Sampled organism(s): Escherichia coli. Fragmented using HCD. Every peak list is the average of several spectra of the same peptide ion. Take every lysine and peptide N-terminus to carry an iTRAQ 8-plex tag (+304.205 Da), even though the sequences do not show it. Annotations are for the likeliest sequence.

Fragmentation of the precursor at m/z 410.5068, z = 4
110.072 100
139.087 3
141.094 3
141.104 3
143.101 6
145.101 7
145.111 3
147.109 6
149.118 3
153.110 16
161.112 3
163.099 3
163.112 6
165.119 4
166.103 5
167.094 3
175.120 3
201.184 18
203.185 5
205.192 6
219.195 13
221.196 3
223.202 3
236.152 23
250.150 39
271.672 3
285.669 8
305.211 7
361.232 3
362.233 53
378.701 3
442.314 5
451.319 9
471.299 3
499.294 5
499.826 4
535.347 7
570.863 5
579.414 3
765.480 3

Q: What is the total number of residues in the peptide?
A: 7 residues.

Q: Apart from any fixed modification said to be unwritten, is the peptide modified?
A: No reportable modification.

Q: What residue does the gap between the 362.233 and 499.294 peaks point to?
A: The gap is 137.061, which matches histidine (H), residue mass 137.059.

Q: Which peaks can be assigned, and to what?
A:
  451.319 y1
  442.314 y2++
  499.826 y3++
  535.347 y4++
  570.863 y5++
  362.233 b1
  499.294 b2
  250.150 b2++
  285.669 b3++
  378.701 b5++
  471.299 a2
  110.072 immonium H
  305.211 cleaved tag

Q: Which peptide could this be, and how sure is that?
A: GHAADKK
Conf.: confident
Other contenders: none in contention

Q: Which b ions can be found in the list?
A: b1, b2, b3 and b5.